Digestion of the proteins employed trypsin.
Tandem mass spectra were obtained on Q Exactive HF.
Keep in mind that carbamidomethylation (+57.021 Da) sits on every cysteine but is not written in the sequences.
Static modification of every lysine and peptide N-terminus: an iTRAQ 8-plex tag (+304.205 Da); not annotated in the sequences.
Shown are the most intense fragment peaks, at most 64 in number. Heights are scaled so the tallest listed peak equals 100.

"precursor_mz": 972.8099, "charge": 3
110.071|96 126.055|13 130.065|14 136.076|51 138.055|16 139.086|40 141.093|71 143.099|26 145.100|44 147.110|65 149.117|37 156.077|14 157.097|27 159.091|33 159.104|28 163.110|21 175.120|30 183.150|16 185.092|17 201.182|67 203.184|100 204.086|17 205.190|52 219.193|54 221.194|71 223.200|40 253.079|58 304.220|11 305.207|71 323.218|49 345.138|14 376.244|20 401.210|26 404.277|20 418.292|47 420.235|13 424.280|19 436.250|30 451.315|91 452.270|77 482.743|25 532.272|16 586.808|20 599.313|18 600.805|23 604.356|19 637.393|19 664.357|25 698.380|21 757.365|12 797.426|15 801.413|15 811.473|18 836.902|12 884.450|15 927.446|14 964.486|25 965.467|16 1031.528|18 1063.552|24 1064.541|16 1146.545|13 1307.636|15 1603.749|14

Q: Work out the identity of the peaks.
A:
mz,ion
451.315,y1 +K
637.393,y2 +W
797.426,y3 +C
884.450,y4 +S
1031.528,y5 +F
1146.545,y6 +D
1603.749,y11
927.446,y13(2+) +HL
452.270,b1 +F
664.357,b3 +PD
801.413,b4 +H
401.210,b4(2+)
964.486,b5 +Y
482.743,b5(2+)
1063.552,b6 +V
532.272,b6(2+)
600.805,b7(2+) +H
424.280,a1
110.071,imm H
136.076,imm Y
159.091,imm W

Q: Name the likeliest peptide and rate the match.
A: FPDHYVHLGGDEVDFSCWK
Confidence in the match: 0.99

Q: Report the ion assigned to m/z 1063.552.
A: The ion observed at m/z 1063.552 is b6. It represents the first 6 residues (FPDHYV), charge 1+.

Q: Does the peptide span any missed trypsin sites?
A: It has none.

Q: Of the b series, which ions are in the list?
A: b1, b3, b4, b5, b6 and b7.

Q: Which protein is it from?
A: beta-N-acetylhexosaminidase (C7M84_017251, A0A423SKW6), residues 309 to 327.